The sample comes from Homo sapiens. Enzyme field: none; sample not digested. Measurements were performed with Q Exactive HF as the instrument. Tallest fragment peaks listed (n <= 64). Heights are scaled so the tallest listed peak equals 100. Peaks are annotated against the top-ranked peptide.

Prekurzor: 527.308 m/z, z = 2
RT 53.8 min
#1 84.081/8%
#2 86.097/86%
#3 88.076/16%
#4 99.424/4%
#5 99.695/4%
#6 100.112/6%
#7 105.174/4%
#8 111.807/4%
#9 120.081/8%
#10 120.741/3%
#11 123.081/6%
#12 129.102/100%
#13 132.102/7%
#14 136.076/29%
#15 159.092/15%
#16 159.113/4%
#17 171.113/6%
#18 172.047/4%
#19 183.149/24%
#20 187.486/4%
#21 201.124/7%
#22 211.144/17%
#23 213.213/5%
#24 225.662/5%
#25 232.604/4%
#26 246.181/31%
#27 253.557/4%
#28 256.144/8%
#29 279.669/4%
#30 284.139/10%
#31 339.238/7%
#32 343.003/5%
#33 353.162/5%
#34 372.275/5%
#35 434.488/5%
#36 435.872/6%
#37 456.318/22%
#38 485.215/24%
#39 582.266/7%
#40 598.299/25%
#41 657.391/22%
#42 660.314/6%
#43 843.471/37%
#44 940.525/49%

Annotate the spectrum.
- 246.181: y2 +KV
- 456.318: y4 +PL
- 657.391: y6 +SN
- 843.471: y7 +W
- 940.525: y8 +P
- 211.144: b2 +LP
- 598.299: b5 +WSN
- 183.149: a2
- 256.144: internal PW-CO
- 284.139: internal PW
- 339.238: internal PLK
- 485.215: internal PWSN
- 582.266: internal PWSNP
- 84.081: Imm-K-NH3
- 86.097: Imm-L/I
- 159.092: Imm-W

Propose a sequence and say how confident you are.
{"LPWSNPLKV": 0.99}

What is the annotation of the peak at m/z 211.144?
At m/z 211.144 the ion is b2, which denotes the first 2 residues (LP), charge 1+.

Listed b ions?
b2 and b5.

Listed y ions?
y2, y4, y6, y7 and y8.